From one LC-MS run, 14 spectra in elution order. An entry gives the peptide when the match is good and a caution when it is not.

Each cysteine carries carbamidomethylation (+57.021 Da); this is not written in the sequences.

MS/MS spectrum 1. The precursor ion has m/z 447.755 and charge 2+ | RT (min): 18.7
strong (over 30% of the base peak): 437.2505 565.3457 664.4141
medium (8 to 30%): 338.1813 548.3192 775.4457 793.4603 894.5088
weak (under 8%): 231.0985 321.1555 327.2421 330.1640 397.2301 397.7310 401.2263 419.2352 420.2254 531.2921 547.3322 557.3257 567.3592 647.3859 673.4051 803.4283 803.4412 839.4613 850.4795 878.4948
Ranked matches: {"TEVYALAK": "high"}
Measured neutral mass: 893.495 Da | Stretches of unproven order: Y4-K8
Identified fragments: {"664.4141": "y6", "565.3457": "y5", "894.5088": "parent", "775.4457": "y7-H2O", "793.4603": "y7", "548.3192": "y5-NH3", "647.3859": "y6-NH3", "231.0985": "b2", "419.2352": "int YALA", "330.1640": "b3", "397.7310": "y7++ isotope", "397.2301": "y7++"}

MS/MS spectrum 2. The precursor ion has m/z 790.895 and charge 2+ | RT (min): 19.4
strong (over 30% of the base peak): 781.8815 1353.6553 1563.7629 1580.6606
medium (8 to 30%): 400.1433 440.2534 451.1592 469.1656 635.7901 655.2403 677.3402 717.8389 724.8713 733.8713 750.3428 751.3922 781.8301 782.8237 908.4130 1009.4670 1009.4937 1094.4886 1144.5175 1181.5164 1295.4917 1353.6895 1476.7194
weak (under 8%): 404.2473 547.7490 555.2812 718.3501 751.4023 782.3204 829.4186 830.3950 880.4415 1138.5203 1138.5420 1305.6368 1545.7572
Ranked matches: {"NLSKEEEFEAKEK": "very high"}
Measured neutral mass: 1579.775 Da | Stretches of unproven order: S3-K4, F8-A10
Identified fragments: {"1353.6553": "y11", "781.8815": "parent-H2O++", "717.8389": "b12++", "733.8713": "y12++", "677.3402": "y11++", "1009.4937": "y8", "724.8713": "y12-H2O++", "880.4415": "y7", "830.3950": "b7", "1138.5203": "y9", "555.2812": "b5-NH3", "751.4023": "y6", "404.2473": "y3", "1305.6368": "b11"}

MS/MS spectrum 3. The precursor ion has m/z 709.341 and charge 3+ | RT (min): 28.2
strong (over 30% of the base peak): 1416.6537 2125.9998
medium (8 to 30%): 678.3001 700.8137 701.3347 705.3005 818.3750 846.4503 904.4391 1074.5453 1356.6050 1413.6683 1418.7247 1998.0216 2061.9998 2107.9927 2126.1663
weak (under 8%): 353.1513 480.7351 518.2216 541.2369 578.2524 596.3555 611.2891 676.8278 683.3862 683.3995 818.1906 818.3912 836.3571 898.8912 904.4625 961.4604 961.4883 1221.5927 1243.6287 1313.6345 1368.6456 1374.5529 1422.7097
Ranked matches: {"TGRENM[Oxidation]LSM[Oxidation]LDYSQHIAK": "high"}
Measured neutral mass: 2125.001 Da | Stretches of unproven order: T1-M6, Q14-K18
Identified fragments: {"2125.9998": "parent", "846.4503": "y7", "818.3750": "b7", "1074.5453": "y9", "705.3005": "b6", "1221.5927": "y10", "353.1513": "b6++", "683.3862": "y6", "611.2891": "y10++", "518.2216": "b9-NH3++", "596.3555": "y5", "961.4604": "y8", "541.2369": "b5-NH3"}

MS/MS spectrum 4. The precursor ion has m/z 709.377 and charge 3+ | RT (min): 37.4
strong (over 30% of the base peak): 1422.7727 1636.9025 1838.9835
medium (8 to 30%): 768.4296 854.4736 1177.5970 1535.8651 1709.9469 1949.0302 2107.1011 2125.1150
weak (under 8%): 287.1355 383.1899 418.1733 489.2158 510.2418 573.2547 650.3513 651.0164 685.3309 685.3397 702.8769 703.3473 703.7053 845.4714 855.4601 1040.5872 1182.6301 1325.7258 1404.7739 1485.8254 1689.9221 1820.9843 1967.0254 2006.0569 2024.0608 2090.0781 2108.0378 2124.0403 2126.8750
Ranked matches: {"TGQMATIPIGDQGRNPIEVK isolated at M+1": "high"}
Measured neutral mass: 2125.109 Da (M+1 peak) | Stretches of unproven order: I9-D11, Q12-K20
Identified fragments: {"1422.7727": "y13", "1636.9025": "y15", "1838.9835": "y17", "854.4736": "y16++", "2125.1150": "parent", "1535.8651": "y14", "1949.0302": "y18-H2O", "768.4296": "y14++", "287.1355": "b3", "1820.9843": "y17-H2O", "489.2158": "b5", "1689.9221": "y16-H2O", "2006.0569": "y19-H2O", "1040.5872": "y9", "418.1733": "b4", "845.4714": "y16-H2O++", "685.3309": "b7-H2O", "1325.7258": "y12", "703.3473": "b7", "702.8769": "y13-H2O++", "1967.0254": "y18", "1404.7739": "y13-H2O", "2024.0608": "y19"}

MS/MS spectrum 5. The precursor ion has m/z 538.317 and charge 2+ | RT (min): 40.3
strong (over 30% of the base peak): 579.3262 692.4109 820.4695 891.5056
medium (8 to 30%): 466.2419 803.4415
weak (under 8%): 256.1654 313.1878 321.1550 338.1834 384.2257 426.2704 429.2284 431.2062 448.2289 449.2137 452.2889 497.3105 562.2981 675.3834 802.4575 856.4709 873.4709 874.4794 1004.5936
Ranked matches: {"AIAQLLQYR": "very high"}
Measured neutral mass: 1074.619 Da | Stretches of unproven order: Y8-R9
Identified fragments: {"891.5056": "y7", "692.4109": "y5", "579.3262": "y4", "820.4695": "y6", "466.2419": "y3", "803.4415": "y6-NH3", "874.4794": "y7-NH3", "313.1878": "int IAQ", "497.3105": "b5", "384.2257": "b4", "449.2137": "y3-NH3", "338.1834": "y2", "562.2981": "y4-NH3", "426.2704": "int IAQL", "321.1550": "y2-NH3", "675.3834": "y5-NH3", "256.1654": "b3", "1004.5936": "y8", "448.2289": "y3-H2O"}

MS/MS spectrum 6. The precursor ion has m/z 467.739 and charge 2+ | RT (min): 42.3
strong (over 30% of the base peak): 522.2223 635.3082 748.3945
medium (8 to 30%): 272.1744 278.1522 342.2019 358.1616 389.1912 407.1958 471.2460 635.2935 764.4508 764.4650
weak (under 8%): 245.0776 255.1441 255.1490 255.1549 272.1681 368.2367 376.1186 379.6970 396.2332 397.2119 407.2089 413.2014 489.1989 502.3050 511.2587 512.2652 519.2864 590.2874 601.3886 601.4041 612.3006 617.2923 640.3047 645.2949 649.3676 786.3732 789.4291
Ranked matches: {"WLIDEMK": "very high"}
Measured neutral mass: 933.463 Da | Stretches of unproven order: M6-K7
Identified fragments: {"635.3082": "y5", "748.3945": "y6", "522.2223": "y4", "272.1744": "a2", "471.2460": "int LIDE", "407.1958": "y3", "389.1912": "y3-H2O", "342.2019": "int LID", "278.1522": "y2", "358.1616": "int IDE", "489.1989": "int IDEM", "376.1186": "int DEM", "617.2923": "y5-H2O", "245.0776": "int DE"}

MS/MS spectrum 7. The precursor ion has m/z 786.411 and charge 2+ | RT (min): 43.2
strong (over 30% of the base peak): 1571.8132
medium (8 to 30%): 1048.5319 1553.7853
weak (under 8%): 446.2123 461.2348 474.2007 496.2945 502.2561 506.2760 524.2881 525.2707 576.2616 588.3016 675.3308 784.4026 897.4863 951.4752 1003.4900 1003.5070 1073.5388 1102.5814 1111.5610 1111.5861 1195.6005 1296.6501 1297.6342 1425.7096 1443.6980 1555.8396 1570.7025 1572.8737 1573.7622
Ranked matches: {"KFTFPYLVDEGQK": "very high"}
Measured neutral mass: 1570.807 Da | Stretches of unproven order: E10-G11
Identified fragments: {"1571.8132": "parent", "1048.5319": "y9", "461.2348": "y4", "524.2881": "b4", "1195.6005": "y10", "1296.6501": "y11", "576.2616": "y5", "1111.5861": "b9", "951.4752": "y8", "897.4863": "b7", "675.3308": "y6", "496.2945": "a4", "1425.7096": "b12", "588.3016": "int PYLVD", "506.2760": "b4-H2O", "784.4026": "b6", "1297.6342": "b11", "1443.6980": "y12"}

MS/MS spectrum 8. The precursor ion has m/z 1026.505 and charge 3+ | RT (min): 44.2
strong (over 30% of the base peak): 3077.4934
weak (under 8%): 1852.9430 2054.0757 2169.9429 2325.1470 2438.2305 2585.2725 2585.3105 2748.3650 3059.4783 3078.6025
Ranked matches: {"NSQYFIDLEDQHGAHNYHPLPVVLDR": "low"}
Measured neutral mass: 3076.493 Da
Identified fragments: {"3077.4934": "parent", "2325.1470": "y20", "2748.3650": "y23", "2438.2305": "y21", "2169.9429": "b18"}

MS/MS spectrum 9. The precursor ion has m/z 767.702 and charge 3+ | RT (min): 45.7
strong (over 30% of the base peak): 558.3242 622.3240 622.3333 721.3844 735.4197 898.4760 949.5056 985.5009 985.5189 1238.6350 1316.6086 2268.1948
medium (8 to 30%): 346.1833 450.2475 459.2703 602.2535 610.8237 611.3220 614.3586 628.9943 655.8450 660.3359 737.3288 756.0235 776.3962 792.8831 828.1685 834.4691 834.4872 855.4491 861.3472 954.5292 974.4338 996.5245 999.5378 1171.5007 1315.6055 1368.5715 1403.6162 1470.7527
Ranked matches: {"NTNGQAM[Oxidation]QIDNLSYIYLGNR": "high"}
Measured neutral mass: 2300.084 Da | Stretches of unproven order: N1-Q8, D10-L12, G18-R20
Identified fragments: {"898.4760": "y7", "735.4197": "y6", "622.3333": "y5", "1316.6086": "b12", "985.5189": "y8", "861.3472": "b8", "459.2703": "y4", "1403.6162": "b13", "974.4338": "b9", "346.1833": "y3", "776.3962": "y13-NH3++"}

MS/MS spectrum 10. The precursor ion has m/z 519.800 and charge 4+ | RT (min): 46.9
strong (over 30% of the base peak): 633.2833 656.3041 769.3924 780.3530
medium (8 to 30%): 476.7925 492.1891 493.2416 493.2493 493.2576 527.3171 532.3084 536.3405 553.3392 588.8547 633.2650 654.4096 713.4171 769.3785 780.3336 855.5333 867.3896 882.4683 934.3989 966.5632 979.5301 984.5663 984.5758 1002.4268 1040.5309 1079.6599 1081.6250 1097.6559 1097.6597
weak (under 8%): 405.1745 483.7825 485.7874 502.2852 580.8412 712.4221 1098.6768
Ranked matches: {"IKDVAKDITIPLIYGGMTK": "high"}
Measured neutral mass: 2075.171 Da | Stretches of unproven order: I1-A5, K6-T9, G15-K19
Identified fragments: {"656.3041": "y6", "769.3924": "y7", "984.5758": "b9", "493.2416": "y5", "1097.6559": "b10", "1079.6599": "b10-H2O", "527.3171": "b5", "654.4096": "b12++", "979.5301": "y9", "588.8547": "b11-H2O++", "882.4683": "y8", "966.5632": "b9-H2O", "483.7825": "b9-H2O++"}

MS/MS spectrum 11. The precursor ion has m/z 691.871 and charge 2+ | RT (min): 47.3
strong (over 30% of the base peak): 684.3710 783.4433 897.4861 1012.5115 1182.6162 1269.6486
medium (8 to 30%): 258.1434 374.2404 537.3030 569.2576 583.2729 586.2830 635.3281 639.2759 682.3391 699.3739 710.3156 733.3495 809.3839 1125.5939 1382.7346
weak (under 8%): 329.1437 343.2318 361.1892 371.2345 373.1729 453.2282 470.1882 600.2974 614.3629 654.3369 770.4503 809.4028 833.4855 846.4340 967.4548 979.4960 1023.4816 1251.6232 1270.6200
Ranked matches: {"ISGIDNVFYAVGK": "very high"}
Measured neutral mass: 1381.727 Da | Stretches of unproven order: A10-K13
Identified fragments: {"1012.5115": "y9", "684.3710": "y6", "1182.6162": "y11", "1269.6486": "y12", "897.4861": "y8", "783.4433": "y7", "1382.7346": "parent", "537.3030": "y5", "374.2404": "y4", "583.2729": "b6-NH3", "1125.5939": "y10", "699.3739": "b7", "682.3391": "b7-NH3", "635.3281": "y12++", "258.1434": "b3", "600.2974": "b6", "371.2345": "b4", "329.1437": "int DNV", "343.2318": "a4", "373.1729": "int SGID", "361.1892": "int NVF", "846.4340": "b8"}

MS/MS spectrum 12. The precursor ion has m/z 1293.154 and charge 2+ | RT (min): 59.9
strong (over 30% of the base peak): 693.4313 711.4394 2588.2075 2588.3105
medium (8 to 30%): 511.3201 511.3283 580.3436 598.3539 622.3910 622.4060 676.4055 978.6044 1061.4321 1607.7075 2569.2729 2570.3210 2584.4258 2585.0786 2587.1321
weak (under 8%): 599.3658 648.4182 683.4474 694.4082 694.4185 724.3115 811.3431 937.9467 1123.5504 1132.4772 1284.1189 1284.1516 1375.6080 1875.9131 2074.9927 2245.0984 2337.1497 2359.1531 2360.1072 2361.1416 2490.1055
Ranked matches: {"IINVASIPGLSFQLASYSSNNSM[Oxidation]R": "high"}
Measured neutral mass: 2584.293 Da | Stretches of unproven order: V4-A5, P8-L10, S11-L14, S16-Y17, S19-R24
Identified fragments: {"693.4313": "b7-H2O", "711.4394": "b7", "511.3201": "b5", "580.3436": "b6-H2O", "598.3539": "b6", "978.6044": "b10", "1061.4321": "y9", "1607.7075": "y14", "811.3431": "y7", "1284.1516": "parent-H2O++", "2074.9927": "y19", "694.4185": "b7-NH3", "1132.4772": "y10", "2245.0984": "y21", "724.3115": "y6", "2359.1531": "y22", "683.4474": "a7", "937.9467": "y17++"}

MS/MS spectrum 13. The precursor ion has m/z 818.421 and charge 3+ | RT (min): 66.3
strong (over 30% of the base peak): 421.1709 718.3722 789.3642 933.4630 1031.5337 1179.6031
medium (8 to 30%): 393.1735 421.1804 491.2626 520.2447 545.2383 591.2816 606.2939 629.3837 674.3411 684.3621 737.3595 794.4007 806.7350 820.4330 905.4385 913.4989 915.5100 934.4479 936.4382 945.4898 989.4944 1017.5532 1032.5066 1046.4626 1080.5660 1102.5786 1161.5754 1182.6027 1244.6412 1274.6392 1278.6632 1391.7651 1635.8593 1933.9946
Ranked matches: {"DAAYVAAQNGTIVFVNTLDGSAAGK": "high"}
Measured neutral mass: 2452.241 Da | Stretches of unproven order: D1-Y4, A7-T11, F14-V15, N16-T17, L18-K25
Identified fragments: {"933.4630": "y10", "718.3722": "y8", "1179.6031": "y12", "421.1709": "b4", "520.2447": "b5", "1278.6632": "y13", "1933.9946": "y20", "591.2816": "b6", "1161.5754": "y12-H2O", "1391.7651": "y14", "1274.6392": "b13"}

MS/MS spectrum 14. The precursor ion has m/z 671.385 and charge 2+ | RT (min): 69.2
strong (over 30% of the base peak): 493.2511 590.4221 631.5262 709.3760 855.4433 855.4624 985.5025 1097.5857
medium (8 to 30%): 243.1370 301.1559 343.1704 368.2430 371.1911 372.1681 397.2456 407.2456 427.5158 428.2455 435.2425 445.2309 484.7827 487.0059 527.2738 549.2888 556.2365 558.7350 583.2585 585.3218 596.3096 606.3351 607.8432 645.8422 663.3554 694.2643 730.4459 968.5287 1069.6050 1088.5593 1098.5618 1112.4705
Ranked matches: {"GKDAIQEIIELL": "high"}
Measured neutral mass: 1340.755 Da | Stretches of unproven order: G1-D3, A4-I8
Identified fragments: {"1097.5857": "b10", "855.4624": "b8", "596.3096": "b6-NH3", "968.5287": "b9", "301.1559": "b3", "549.2888": "b10++", "484.7827": "b9++", "371.1911": "int IQE"}

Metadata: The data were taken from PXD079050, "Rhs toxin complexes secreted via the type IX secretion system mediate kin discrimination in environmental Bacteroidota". Biological source: Chryseobacterium nematophagum. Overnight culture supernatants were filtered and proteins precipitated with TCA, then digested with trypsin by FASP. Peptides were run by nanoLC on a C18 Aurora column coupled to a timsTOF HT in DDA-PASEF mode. Conditions of this sample: material: culture supernatant (secreted proteins); genotype: wild type; time: overnight culture; extract: TCA precipitation. Protease used: trypsin. Spectrometer: timsTOF HT.